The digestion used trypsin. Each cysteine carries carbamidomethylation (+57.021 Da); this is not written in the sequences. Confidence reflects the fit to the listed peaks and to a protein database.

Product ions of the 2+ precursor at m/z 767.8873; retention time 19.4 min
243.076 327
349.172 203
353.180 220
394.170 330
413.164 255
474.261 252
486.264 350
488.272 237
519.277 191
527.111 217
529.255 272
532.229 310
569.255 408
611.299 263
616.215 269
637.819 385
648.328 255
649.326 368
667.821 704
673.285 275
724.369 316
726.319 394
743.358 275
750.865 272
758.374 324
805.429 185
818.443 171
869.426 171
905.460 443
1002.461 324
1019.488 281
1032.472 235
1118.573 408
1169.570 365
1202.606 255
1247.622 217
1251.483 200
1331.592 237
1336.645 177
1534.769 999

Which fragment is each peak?
349.172: y3 +SDK; 519.277: y5 +AV; 648.328: y6 +E; 905.460: y9 +SGI; 1019.488: y10 +N; 1118.573: y11 +V; 1247.622: y12 +E; 667.821: y13(2+) +S; 724.369: y14(2+) +L; 1002.461: y10-NH3; 869.426: b9-H2O; 1169.570: b12-NH3; 1534.769: p

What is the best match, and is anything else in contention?
1) SLSEVNSGIEAVSDK (99%)

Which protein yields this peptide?
Ubiquitin carboxyl-terminal hydrolase (LOC104216575, A0A1U7VRF1, Nicotiana sylvestris), residues 266 to 280; number of other genes with the same peptide: 3.

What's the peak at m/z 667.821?
m/z 667.821 is due to y13(2+), that is, the last 13 residues (SEVNSGIEAVSDK), charge 2+.